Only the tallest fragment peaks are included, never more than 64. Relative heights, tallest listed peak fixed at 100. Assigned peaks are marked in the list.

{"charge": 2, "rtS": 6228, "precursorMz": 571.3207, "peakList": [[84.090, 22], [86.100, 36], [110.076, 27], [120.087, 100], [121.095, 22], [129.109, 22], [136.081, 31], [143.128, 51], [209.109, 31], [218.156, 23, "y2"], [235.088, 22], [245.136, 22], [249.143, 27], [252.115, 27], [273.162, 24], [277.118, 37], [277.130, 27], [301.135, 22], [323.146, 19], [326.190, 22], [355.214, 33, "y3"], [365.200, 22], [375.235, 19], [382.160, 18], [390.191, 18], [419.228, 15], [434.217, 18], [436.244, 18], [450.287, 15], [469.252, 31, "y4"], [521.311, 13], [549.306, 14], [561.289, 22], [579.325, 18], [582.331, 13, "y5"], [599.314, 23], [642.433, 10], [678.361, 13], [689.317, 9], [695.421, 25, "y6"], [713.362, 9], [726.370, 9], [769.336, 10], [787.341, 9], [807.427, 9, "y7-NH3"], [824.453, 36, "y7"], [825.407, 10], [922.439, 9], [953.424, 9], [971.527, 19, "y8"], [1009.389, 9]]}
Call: GIFELLNHAK, 99%
Modified residues: none | Elemental formula: C53H84N14O14 | Explained intensity: 17% | Observed mass: 1140.627 Da | Order taken from the database: G1-I2, A9-K10

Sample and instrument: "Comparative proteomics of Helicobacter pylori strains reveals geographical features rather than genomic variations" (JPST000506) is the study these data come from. Experimental condition: organism: Helicobacter pylori. Proteins were cut into peptides with trypsin.